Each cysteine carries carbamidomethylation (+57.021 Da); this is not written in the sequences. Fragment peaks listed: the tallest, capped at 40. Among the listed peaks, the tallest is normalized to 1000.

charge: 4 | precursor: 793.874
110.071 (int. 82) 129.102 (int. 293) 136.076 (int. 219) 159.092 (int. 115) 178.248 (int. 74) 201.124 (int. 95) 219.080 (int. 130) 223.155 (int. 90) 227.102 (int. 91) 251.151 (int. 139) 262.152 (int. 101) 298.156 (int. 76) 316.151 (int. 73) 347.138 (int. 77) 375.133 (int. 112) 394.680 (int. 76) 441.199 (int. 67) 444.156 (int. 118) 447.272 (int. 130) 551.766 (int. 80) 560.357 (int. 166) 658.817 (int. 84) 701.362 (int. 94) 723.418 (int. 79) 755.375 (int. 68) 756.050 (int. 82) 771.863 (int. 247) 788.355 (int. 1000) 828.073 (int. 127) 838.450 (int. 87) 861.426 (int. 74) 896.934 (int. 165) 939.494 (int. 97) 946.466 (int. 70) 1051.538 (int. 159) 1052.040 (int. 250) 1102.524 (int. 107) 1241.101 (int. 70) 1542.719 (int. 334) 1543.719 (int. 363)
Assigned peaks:
262.152	y2 +SR
788.355	y7
394.680	y7 2+
1102.524	y9 +WK
551.766	y9 2+
658.817	y11 2+ +VD
1542.719	y13 +PE
771.863	y13 2+
896.934	y15 2+ +HI
946.466	y16 2+ +V
1051.538	y18 2+ +PL
701.362	y18 3+
1241.101	y21 2+ +TDY
375.133	b3 +MDQ
828.073	b21 3+
444.156	b4-H2O
219.080	a2
347.138	a3
201.124	int(VT)
223.155	int(HI-CO)
227.102	int(PE)
251.151	int(HI)
316.151	int(VTD)
441.199	int(PEVD)
447.272	int(PLVH)
560.357	int(PLVHI)
755.375	int(PEVDWK)
110.071	Imm-H
136.076	Imm-Y
159.092	Imm-W
1052.040	y18 2+ M+1
1543.719	y13 M+1
Peptide matches:
1. MDQSMVTDYPLVHIPEVDWKPENGESR - strong
Chemical formula: C138H210N36O46S2; Calculated mass: 3171.4641 Da; Share of listed intensity explained: 86%; Bonds covered: 11 of 26; Precursor neutral mass: 3171.467 Da; Residues the ladder does not order: M1-Q3, S4-V6, T7-Y9, P10-L11, H13-I14, P15-E16, V17-D18, W19-K20, E22-E25, S26-R27

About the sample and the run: Sample species: Prevotella intermedia ATCC 25611 = DSM 20706. Protease: trypsin. Which instrument? Orbitrap Fusion Lumos.